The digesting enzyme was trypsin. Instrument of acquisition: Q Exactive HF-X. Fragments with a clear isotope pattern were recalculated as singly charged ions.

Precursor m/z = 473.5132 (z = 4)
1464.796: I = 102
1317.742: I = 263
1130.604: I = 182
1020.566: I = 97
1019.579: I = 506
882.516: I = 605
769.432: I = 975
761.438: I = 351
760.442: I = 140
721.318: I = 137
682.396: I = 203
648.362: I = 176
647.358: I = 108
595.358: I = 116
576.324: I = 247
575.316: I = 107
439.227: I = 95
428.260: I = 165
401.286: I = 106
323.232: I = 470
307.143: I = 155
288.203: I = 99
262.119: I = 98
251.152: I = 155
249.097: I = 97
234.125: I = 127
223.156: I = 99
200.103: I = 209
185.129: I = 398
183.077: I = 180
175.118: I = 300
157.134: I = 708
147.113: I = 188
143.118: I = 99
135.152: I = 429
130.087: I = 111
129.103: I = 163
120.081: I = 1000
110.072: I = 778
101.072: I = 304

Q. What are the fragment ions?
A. y(1) +R = 175.118, y(2) +L = 288.203, y(3) +L = 401.286, y(5) +GH = 595.358, y(6) +S = 682.396, y(7) +S = 769.432, y(8) +L = 882.516, y(9) +H = 1019.579, y(12) +GLQ = 1317.742, y(13) +F = 1464.796, b(2) +IA = 185.129, y(10)-17 = 1130.604, a(2) = 157.134, int AQ = 200.103, int HL-28 = 223.156, int NF-28 = 234.125, int HL = 251.152, int NF = 262.119, imm. Q = 101.072, imm. H = 110.072, imm. F = 120.081

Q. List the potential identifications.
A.
1. IAQNFGLQHLSSGHLLR | near certain, 99%

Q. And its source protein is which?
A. Adenylate kinase 4, mitochondrial (Ak4, Q9WUS0), residues 25 to 41.

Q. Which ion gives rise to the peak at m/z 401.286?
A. You are looking at y(3) at m/z 401.286, which corresponds to the last 3 residues (LLR), charge 1+.

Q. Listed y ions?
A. y1, y2, y3, y5, y6, y7, y8, y9, y12 and y13.